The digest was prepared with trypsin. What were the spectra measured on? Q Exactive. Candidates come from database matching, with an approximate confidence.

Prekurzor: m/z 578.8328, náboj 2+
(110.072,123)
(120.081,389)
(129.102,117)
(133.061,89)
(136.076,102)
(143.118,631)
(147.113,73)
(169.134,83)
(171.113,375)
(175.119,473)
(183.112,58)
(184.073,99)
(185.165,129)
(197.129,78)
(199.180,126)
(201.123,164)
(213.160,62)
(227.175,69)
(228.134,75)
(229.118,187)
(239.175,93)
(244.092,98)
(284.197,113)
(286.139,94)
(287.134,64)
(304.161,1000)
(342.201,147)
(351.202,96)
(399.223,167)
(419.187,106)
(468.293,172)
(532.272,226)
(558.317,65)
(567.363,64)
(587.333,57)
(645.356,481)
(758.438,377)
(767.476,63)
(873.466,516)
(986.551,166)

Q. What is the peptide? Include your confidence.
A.
#1 GLLDIILDER (confident, 99%)

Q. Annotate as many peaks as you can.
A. 175.12 is y1; 304.16 is y2; 419.19 is y3; 532.27 is y4; 645.36 is y5; 758.44 is y6; 873.47 is y7; 986.55 is y8; 171.11 is b2; 284.20 is b3; 399.22 is b4; 287.13 is y2-NH3; 143.12 is a2; 199.18 is internal-LL-CO; 201.12 is internal-LD-CO; 227.18 is internal-LL; 229.12 is internal-LD; 342.20 is internal-LLD

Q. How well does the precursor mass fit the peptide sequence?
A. We calculate m/z 578.8322, so the error is +1.0 ppm.

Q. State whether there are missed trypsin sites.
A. None were missed.

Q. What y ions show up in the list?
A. y1, y2, y3, y4, y5, y6, y7 and y8.